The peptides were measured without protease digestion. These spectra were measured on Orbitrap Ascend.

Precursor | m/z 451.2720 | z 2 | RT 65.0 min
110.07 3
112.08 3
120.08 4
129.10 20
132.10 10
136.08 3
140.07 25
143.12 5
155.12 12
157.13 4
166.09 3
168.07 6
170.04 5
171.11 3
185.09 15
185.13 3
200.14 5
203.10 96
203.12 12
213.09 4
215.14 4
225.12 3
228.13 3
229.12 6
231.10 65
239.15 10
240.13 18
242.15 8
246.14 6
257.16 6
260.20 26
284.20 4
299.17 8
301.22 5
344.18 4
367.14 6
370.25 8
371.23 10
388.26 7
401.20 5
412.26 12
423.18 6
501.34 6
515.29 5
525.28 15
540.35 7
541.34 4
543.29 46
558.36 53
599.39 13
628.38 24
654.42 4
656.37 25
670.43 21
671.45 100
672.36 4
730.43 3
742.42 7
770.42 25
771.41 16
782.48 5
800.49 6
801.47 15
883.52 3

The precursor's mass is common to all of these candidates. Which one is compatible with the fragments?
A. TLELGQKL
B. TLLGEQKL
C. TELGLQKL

C fits best.

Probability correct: 0.99
What each peak is:
132.10 → y1
260.20 → y2
388.26 → y3
501.34 → y4
558.36 → y5
671.45 → y6
800.49 → y7
231.10 → b2
344.18 → b3
401.20 → b4
370.25 → y3-H2O
371.23 → y3-NH3
541.34 → y5-NH3
654.42 → y6-NH3
782.48 → y7-H2O
213.09 → b2-H2O
203.10 → a2
143.12 → internal LG-CO
171.11 → internal LG
242.15 → internal LQ
257.16 → internal QK
284.20 → internal LGL
299.17 → internal GLQ
412.26 → internal LGLQ